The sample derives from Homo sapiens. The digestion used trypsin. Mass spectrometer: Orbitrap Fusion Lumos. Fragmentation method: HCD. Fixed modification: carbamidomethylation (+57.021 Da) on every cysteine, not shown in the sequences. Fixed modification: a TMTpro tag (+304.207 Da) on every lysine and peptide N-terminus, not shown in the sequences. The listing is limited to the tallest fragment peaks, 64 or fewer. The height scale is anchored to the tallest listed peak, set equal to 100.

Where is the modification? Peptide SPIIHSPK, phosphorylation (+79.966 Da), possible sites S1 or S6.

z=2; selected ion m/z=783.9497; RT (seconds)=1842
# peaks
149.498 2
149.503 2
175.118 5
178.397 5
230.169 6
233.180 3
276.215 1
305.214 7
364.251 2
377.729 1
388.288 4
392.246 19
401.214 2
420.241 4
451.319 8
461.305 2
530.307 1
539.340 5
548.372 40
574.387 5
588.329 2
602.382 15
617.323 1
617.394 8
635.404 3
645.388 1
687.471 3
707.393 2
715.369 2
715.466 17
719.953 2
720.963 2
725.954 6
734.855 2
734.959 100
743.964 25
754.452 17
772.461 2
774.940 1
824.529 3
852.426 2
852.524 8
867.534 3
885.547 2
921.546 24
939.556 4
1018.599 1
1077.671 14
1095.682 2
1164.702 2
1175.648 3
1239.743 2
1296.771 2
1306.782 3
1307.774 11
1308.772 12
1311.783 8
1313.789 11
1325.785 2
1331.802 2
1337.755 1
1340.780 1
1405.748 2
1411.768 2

b1 at 392.246, b3 at 602.382 and b4 at 715.466 will fit S6 but will not fit S1. Localized to S6: SPIIHS[+79.9663]PK.

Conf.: 0.99
Annotation: {"y1": 451.319, "y2": 548.372, "y3": 715.369, "y4": 852.426, "y7": 1175.648, "y7++": 588.329, "b1": 392.246, "b3": 602.382, "b4": 715.466, "b5": 852.524, "y3-H3PO4": 617.394, "y4-H3PO4": 754.452, "y4-H3PO4++": 377.729, "y5-H3PO4": 867.534, "y7-H3PO4": 1077.671, "y7-H3PO4++": 539.340, "b6-H3PO4": 921.546, "b7-H3PO4": 1018.599, "a1": 364.251, "a2": 461.305, "a3": 574.387, "a4": 687.471, "a5": 824.529, "prec-H3PO4++": 734.959, "prec-H2O++": 774.940, "cleaved tag": 305.214}